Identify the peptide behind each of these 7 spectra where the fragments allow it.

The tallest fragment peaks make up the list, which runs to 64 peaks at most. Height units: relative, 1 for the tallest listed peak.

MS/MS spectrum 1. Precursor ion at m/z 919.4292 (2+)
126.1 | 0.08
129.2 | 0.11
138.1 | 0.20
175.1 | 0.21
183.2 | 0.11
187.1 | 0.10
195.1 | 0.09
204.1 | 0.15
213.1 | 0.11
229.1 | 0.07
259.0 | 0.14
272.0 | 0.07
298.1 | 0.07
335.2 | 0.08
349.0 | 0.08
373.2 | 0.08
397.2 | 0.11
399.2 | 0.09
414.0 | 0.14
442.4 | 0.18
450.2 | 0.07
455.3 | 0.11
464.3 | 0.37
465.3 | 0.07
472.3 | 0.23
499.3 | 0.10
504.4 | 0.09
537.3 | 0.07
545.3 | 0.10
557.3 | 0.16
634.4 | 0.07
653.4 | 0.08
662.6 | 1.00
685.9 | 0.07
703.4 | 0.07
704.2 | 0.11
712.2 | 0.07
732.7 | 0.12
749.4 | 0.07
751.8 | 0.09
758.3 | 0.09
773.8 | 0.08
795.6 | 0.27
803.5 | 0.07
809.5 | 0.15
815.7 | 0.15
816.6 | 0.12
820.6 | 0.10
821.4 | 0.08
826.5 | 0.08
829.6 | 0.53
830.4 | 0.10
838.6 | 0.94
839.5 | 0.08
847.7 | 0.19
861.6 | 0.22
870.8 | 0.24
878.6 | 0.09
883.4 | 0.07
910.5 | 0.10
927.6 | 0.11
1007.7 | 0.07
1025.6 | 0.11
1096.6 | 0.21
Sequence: no reliable match
Observed mass: 1836.844 Da

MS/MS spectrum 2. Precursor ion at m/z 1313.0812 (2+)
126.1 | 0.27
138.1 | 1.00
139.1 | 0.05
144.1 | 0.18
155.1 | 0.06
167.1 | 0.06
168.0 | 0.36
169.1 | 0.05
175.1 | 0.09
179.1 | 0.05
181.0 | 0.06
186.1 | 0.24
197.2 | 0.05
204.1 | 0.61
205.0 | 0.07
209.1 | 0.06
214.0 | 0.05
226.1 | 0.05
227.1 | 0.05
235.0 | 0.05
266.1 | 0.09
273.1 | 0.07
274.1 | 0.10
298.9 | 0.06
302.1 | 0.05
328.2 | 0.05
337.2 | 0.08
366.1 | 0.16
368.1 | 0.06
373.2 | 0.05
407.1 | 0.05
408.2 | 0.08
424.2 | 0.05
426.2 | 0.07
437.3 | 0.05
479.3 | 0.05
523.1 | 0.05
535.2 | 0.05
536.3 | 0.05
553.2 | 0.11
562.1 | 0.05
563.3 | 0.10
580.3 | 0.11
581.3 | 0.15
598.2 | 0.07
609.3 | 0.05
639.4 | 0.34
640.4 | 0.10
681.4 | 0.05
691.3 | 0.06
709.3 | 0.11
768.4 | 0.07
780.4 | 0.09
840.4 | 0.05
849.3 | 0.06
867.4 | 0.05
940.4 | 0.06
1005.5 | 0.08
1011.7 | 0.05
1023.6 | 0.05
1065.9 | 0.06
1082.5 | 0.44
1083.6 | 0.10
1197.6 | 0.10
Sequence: ETAAAHQASSS[Phospho]PPIDAATAEPYGFR (0.55); ETAAAHQASS[Phospho]SPPIDAATAEPYGFR (0.40); ETAAAHQAS[Phospho]SSPPIDAATAEPYGFR (0.05)
Protein: Microtubule-associated protein 1B (Map1b, P14873)
Position in protein: 1805-1829
Observed mass: 2624.148 Da
Annotated peaks (first sequence): 175.1 -> y1, 639.4 -> y5, 768.4 -> y6, 940.4 -> y8, 1082.5 -> y10, 1197.6 -> y11, 302.1 -> b3, 373.2 -> b4, 581.3 -> b6, 709.3 -> b7, 780.4 -> b8, 867.4 -> b9, 426.2 -> b5-H2O, 563.3 -> b6-H2O, 691.3 -> b7-H2O, 849.3 -> b9-H2O, 609.3 -> b13-H3PO4 2+, 274.1 -> a3, 553.2 -> a6, 681.4 -> a7, 640.4 -> y5 isotope, 1083.6 -> y10 isotope

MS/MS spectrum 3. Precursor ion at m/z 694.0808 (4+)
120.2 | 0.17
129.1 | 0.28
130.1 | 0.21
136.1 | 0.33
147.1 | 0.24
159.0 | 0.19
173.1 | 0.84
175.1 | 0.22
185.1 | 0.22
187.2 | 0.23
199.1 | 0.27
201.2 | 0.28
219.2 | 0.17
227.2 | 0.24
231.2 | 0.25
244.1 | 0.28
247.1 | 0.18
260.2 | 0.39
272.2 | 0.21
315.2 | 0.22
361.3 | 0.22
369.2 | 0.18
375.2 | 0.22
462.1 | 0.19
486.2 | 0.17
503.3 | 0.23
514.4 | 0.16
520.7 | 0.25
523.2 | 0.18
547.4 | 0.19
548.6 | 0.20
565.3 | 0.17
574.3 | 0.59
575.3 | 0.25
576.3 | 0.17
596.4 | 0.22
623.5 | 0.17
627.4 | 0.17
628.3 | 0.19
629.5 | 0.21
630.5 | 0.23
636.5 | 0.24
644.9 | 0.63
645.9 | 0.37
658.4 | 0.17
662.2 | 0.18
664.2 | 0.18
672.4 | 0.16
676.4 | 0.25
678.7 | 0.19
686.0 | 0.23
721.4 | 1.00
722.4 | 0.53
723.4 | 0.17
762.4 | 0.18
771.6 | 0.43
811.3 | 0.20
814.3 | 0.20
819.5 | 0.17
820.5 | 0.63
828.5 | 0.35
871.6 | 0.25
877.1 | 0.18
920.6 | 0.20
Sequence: SLPELDRDKSDSET[Phospho]EGLVFAQDLK as its M+1 isotope (0.55); SLPELDRDKSDS[Phospho]ETEGLVFAQDLK as its M+1 isotope (0.20); SLPELDRDKS[Phospho]DSETEGLVFAQDLK as its M+1 isotope (0.15)
Protein: Band 4.1-like protein 1 (Epb41l1, Q9Z2H5)
Position in protein: 639-662
Observed mass: 2772.294 Da (M+1 peak)
Annotated peaks (first sequence): 147.1 -> y1, 260.2 -> y2, 375.2 -> y3, 503.3 -> y4, 574.3 -> y5, 721.4 -> y6, 361.3 -> y6 2+, 820.5 -> y7, 201.2 -> b2, 672.4 -> b12 2+, 920.6 -> b16 2+, 129.1 -> y1-H2O, 871.6 -> b16-H3PO4 2+, 173.1 -> a2, 120.2 -> imm(F), 575.3 -> y5 isotope, 722.4 -> y6 isotope

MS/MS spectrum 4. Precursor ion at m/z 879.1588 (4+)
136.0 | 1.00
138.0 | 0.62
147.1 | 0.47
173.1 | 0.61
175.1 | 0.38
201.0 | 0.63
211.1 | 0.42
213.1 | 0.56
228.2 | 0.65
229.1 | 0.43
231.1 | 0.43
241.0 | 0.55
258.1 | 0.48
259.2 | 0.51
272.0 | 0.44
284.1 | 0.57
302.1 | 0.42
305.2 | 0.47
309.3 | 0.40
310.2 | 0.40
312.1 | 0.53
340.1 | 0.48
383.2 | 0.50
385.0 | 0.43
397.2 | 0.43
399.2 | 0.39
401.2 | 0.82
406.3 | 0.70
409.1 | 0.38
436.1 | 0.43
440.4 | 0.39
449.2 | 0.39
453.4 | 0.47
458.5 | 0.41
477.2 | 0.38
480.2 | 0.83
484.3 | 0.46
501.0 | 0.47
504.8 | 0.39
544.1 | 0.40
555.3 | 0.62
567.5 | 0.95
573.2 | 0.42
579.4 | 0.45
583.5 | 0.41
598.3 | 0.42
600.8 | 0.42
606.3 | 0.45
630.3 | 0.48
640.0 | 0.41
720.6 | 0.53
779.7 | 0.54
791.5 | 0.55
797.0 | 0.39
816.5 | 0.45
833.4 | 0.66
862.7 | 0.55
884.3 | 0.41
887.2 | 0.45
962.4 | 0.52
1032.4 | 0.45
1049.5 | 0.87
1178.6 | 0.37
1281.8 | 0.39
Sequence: none found
Observed mass: 3512.606 Da

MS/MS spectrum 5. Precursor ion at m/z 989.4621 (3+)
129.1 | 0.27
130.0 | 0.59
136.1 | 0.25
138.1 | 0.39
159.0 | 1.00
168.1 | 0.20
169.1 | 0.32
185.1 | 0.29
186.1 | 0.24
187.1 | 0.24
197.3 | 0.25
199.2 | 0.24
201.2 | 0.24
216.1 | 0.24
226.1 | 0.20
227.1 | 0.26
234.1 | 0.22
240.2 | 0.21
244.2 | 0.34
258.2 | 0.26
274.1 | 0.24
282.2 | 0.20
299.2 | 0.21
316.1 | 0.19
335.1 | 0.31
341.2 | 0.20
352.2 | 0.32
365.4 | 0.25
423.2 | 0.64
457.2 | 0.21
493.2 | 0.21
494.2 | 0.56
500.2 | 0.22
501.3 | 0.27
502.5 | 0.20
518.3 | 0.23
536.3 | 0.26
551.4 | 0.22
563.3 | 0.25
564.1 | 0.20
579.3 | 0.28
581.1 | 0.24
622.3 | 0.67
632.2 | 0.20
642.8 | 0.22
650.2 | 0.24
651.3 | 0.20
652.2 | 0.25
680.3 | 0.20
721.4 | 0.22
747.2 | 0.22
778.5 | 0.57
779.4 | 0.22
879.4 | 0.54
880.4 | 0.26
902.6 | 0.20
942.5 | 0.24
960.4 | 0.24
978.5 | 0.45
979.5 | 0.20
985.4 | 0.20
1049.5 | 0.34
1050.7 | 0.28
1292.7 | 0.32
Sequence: DVHAASS[Phospho]PGTGGAAASWAGWAVTGVSSLTSK (0.60); DVHAAS[Phospho]SPGTGGAAASWAGWAVTGVSSLTSK (0.15); DVHAASSPGT[Phospho]GGAAASWAGWAVTGVSSLTSK (0.15); DVHAASSPGTGGAAAS[Phospho]WAGWAVTGVSSLTSK (0.10)
Protein: N-terminal kinase-like protein (Scyl1, Q9EQC5)
Position in protein: 553-583
Observed mass: 2965.364 Da
Annotated peaks (first sequence): 234.1 -> y2, 335.1 -> y3, 622.3 -> y6, 721.4 -> y7, 778.5 -> y8, 879.4 -> y9, 978.5 -> y10, 1049.5 -> y11, 1292.7 -> y13, 352.2 -> b3, 423.2 -> b4, 494.2 -> b5, 129.1 -> y1-H2O, 130.0 -> y1-NH3, 216.1 -> y2-H2O, 518.3 -> y5-NH3, 563.3 -> b6-H2O, 650.2 -> b7-H3PO4, 747.2 -> b8-H3PO4, 985.4 -> b10-H2O, 581.1 -> b6 or b14-H3PO4 2+, 159.0 -> imm(W), 779.4 -> y8 isotope, 880.4 -> y9 isotope, 979.5 -> y10 isotope, 1050.7 -> y11 isotope

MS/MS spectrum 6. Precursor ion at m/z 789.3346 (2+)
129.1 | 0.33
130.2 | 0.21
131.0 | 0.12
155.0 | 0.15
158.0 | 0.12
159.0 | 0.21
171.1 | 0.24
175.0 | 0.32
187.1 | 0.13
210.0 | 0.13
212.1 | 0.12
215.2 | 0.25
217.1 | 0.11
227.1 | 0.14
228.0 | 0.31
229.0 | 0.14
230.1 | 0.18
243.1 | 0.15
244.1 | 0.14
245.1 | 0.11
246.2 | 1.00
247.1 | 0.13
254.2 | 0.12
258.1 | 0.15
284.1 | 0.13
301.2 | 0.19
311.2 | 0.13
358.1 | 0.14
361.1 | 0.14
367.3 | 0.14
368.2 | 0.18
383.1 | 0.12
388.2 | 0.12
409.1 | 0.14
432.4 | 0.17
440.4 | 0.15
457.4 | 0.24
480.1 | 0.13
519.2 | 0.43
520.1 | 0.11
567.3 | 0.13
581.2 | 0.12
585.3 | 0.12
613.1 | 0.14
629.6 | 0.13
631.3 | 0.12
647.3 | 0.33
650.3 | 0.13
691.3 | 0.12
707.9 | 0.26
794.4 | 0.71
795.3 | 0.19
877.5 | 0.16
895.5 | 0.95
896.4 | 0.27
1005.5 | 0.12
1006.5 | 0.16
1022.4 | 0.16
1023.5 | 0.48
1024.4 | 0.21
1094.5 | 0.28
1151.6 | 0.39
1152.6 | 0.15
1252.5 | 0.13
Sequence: SAS[Phospho]TGAQTFQSADAR (0.75); S[Phospho]ASTGAQTFQSADAR (0.20)
Protein: Sodium- and chloride-dependent glycine transporter 2 (Slc6a5, Q761V0)
Position in protein: 56-70
Observed mass: 1576.655 Da
Annotated peaks (first sequence): 175.0 -> y1, 246.2 -> y2, 361.1 -> y3, 432.4 -> y4, 519.2 -> y5, 647.3 -> y6, 794.4 -> y7, 895.5 -> y8, 1023.5 -> y9, 1094.5 -> y10, 1151.6 -> y11, 1252.5 -> y12, 159.0 -> b2, 1005.5 -> y9-H2O, 228.0 -> b3-H3PO4, 409.1 -> b4-H2O, 585.3 -> b7-H3PO4, 520.1 -> y5 isotope, 795.3 -> y7 isotope, 896.4 -> y8 isotope, 1024.4 -> y9 isotope, 1152.6 -> y11 isotope

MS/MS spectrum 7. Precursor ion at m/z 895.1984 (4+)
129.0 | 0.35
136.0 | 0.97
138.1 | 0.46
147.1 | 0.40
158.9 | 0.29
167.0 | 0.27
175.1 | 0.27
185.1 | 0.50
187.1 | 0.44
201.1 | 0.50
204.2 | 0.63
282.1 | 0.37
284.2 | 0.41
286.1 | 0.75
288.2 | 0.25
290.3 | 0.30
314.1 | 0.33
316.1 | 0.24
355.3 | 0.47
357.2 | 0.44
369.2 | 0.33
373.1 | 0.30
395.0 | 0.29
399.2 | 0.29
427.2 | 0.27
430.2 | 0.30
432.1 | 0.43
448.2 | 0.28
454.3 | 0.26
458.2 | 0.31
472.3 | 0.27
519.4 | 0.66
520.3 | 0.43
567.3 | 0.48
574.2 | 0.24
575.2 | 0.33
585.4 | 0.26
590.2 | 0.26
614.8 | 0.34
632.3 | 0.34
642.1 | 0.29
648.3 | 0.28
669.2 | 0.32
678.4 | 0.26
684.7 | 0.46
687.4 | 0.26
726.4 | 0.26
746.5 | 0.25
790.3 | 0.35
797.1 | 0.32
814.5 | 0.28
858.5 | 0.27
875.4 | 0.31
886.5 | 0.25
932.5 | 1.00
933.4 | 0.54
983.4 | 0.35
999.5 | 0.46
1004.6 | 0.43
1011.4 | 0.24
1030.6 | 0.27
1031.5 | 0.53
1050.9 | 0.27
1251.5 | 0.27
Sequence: no confident match
Observed mass: 3576.764 Da

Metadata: The material is from Mus musculus. The mass spectrometer was Orbitrap Fusion Lumos. Fragment masses are of low resolution, good to about 0.5 m/z.